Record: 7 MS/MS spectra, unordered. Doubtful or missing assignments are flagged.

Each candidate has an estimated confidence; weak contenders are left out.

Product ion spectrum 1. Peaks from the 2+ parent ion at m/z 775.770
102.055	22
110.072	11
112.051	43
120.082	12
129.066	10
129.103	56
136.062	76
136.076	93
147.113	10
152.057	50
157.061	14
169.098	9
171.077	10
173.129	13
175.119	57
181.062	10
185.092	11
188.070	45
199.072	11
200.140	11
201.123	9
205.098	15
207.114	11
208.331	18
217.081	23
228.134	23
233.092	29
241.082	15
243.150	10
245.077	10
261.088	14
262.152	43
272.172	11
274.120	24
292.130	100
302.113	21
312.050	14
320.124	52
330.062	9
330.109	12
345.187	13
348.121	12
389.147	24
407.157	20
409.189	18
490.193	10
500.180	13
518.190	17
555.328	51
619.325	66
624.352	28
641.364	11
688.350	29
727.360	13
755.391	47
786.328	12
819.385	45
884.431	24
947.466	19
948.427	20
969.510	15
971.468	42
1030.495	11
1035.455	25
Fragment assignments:
* 102.055 = imm. E
* 136.076 = imm. Y
* 157.061 = b2-H3PO4
* 175.119 = y1
* 262.152 = y2
* 320.124 = b3-H3PO4
* 345.187 = y3-CH4SO
* 348.121 = SEM internal
* 407.157 = b4-H3PO4
* 409.189 = y3
* 555.328 = y5-CH4SO
* 619.325 = y5
* 688.350 = y6-H3PO4
* 786.328 = y6
* 819.385 = y7-H3PO4
* 948.427 = y8-H3PO4
* 1035.455 = y9-H3PO4
Best hit: SS[Phospho]YSEMS[Phospho]PLM[Oxidation]SR - medium; alternatively S[Phospho]SYSEMS[Phospho]PLM[Oxidation]SR - very low
The peaks do not settle the modification site.

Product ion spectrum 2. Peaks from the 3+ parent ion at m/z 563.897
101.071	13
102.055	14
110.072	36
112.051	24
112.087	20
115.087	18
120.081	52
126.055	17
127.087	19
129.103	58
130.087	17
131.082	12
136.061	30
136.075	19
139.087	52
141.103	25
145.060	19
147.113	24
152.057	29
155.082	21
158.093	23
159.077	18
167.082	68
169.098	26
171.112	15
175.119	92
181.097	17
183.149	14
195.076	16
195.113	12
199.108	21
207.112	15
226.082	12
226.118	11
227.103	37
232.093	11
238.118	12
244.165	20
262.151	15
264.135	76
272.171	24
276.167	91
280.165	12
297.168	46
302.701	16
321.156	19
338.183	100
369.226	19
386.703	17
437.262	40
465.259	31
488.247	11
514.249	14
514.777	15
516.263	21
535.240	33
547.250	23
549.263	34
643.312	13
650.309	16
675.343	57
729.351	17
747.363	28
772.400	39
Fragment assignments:
* 102.055 = imm. E
* 112.087 = imm. R-NH3
* 120.081 = imm. F
* 145.060 = b2
* 158.093 = y1-NH3
* 175.119 = y1
* 232.093 = b3
* 276.167 = y2
* 549.263 = y5
* 650.309 = y6
* 729.351 = y7-H2O
* 747.363 = y7
Best hit: SGSFGPES[Phospho]NPTSADTR - fairly high

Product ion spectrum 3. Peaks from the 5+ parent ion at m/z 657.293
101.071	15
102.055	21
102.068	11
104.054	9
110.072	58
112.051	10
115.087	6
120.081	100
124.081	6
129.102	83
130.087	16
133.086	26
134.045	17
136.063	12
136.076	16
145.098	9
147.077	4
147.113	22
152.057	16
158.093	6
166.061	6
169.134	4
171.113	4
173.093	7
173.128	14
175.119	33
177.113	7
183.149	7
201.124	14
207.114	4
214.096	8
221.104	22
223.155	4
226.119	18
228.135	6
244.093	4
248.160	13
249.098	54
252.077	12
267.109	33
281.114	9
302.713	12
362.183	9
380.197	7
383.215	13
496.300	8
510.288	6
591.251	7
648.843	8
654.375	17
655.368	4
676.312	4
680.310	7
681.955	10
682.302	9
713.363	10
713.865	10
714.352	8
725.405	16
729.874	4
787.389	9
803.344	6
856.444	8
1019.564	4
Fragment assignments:
* 101.071 = imm. Q
* 102.055 = a1
* 110.072 = imm. H
* 120.081 = imm. F
* 129.102 = y1-H2O
* 130.087 = y1-NH3
* 136.076 = imm. Y
* 145.098 = AT-CO internal
* 147.113 = y1
* 173.093 = AT internal
* 228.135 = IN internal
* 244.093 = EN internal
* 248.160 = y2
* 249.098 = b2-H2O
* 267.109 = b2
* 362.183 = b3-H2O
* 380.197 = b3
* 510.288 = y9++
* 591.251 = b5-H2O
* 648.843 = y11++
* 680.310 = b6
* 713.363 = y12++
* 713.865 = y12++ isotope
* 1019.564 = y9
Best hit: EHINDAEHVS[Phospho]GSEEDKENYAFRPATQTK - low; alternatively EHINDAEHVSGS[Phospho]EEDKENYAFRPATQTK - low
The peaks do not settle the modification site.

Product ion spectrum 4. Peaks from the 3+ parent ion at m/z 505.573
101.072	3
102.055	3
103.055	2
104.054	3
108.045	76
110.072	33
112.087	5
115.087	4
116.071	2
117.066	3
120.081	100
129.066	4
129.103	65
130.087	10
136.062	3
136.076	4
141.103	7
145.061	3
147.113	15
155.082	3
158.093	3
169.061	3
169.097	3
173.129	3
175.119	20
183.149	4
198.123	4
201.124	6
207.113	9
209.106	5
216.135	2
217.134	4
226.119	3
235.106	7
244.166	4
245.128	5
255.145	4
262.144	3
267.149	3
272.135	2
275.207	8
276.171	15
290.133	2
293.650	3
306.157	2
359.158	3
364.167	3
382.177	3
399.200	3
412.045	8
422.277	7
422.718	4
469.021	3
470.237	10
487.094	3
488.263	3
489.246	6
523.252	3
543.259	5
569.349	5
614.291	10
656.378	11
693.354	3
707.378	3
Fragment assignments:
* 117.066 = a2
* 120.081 = imm. F
* 129.103 = y1-H2O
* 130.087 = y1-NH3
* 145.061 = b2
* 147.113 = y1
* 275.207 = y2
* 364.167 = FSF-H2O internal
* 382.177 = FSF internal
* 422.277 = y3
* 569.349 = y4
* 614.291 = b8-H3PO4
* 656.378 = y5
Best hit: SGSKS[Phospho]GGAFSFFKK - low; alternatively SGS[Phospho]KSGGAFSFFKK - very low; alternatively S[Phospho]GSKSGGAFSFFKK - very low
The peaks do not settle the modification site.

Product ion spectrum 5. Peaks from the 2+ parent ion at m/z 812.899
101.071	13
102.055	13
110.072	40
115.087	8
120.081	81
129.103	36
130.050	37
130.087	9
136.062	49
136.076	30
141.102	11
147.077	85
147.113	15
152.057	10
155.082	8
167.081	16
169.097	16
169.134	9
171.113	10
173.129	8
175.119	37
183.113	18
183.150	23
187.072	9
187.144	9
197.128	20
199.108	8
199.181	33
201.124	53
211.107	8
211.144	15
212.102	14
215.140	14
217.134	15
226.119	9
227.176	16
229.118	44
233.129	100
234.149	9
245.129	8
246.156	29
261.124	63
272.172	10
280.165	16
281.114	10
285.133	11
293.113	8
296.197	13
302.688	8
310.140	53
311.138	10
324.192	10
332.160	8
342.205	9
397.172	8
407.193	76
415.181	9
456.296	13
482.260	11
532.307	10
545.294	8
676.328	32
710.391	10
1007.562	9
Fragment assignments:
* 101.071 = imm. Q
* 102.055 = imm. E
* 130.050 = y1-NH3
* 136.076 = imm. Y
* 147.077 = y1
* 187.144 = a2
* 197.128 = b2-H2O
* 215.140 = b2
* 293.113 = y2-NH3
* 296.197 = b3-H2O
* 310.140 = y2
* 342.205 = LDL internal
* 407.193 = y3
* 415.181 = EGLD internal
* 482.260 = b5-H2O
Best hit: LTVEGLDLS[Phospho]PLPYQ - fairly high

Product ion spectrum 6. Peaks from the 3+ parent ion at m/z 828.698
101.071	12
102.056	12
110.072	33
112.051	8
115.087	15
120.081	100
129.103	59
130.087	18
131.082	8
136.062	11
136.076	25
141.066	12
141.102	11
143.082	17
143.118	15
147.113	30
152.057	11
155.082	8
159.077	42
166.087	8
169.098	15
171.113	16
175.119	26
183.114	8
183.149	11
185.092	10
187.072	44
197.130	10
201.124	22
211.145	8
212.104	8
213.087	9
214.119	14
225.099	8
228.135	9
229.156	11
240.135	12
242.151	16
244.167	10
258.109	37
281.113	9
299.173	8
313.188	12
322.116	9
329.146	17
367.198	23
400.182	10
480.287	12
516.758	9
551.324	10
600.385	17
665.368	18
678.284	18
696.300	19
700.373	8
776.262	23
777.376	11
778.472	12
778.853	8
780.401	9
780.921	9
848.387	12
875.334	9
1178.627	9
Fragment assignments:
* 102.056 = imm. E
* 110.072 = imm. H
* 129.103 = y1-H2O
* 130.087 = y1-NH3
* 136.076 = imm. Y
* 147.113 = y1
* 228.135 = LGG internal
* 242.151 = ALG internal
* 299.173 = LNA internal
* 322.116 = b3-H3PO4
* 367.198 = y3
* 480.287 = y4
* 551.324 = y5
* 665.368 = y6
* 678.284 = b7-H3PO4
* 776.262 = b7
* 848.387 = b9-H3PO4
* 875.334 = b8
* 1178.627 = y11
Best hit: S[Phospho]HDLGGEVASASDGDDLLNALGYK - medium

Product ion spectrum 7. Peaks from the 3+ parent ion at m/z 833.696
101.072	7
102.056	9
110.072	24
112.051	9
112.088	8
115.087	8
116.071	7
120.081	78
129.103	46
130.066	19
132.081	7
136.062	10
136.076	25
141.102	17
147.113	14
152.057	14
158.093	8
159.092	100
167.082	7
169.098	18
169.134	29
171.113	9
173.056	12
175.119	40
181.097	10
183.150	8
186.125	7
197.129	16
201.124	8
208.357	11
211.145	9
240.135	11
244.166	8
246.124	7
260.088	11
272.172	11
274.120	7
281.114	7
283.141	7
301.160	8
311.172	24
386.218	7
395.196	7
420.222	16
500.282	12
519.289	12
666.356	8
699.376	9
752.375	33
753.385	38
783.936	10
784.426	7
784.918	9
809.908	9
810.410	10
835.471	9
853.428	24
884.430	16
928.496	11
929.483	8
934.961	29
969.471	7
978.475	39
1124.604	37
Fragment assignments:
* 112.088 = imm. R-NH3
* 120.081 = imm. F
* 136.076 = imm. Y
* 158.093 = y1-NH3
* 159.092 = imm. W
* 171.113 = GL internal
* 173.056 = b2
* 175.119 = y1
* 246.124 = SW-CO internal
* 260.088 = b3
* 274.120 = SW internal
* 301.160 = SGR internal
* 420.222 = y4
* 519.289 = y5
* 666.356 = y6
* 753.385 = y7
* 809.908 = y17-H3PO4++
* 810.410 = y17-H3PO4++ isotope
* 853.428 = y18-H3PO4++
* 884.430 = y8
* 934.961 = y19-H3PO4++
* 978.475 = y20-H3PO4++
Best hit: DGSWSYSGRPGS[Phospho]AGGLMSFVSASR - fairly high; alternatively DGSWSYS[Phospho]GRPGSAGGLMSFVSASR - very low
The peaks do not settle the modification site.

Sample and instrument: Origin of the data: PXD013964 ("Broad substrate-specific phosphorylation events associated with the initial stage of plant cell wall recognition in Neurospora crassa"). Organism(s): Neurospora crassa. The sample was digested using trypsin. The experiment used Q Exactive as its mass spectrometer.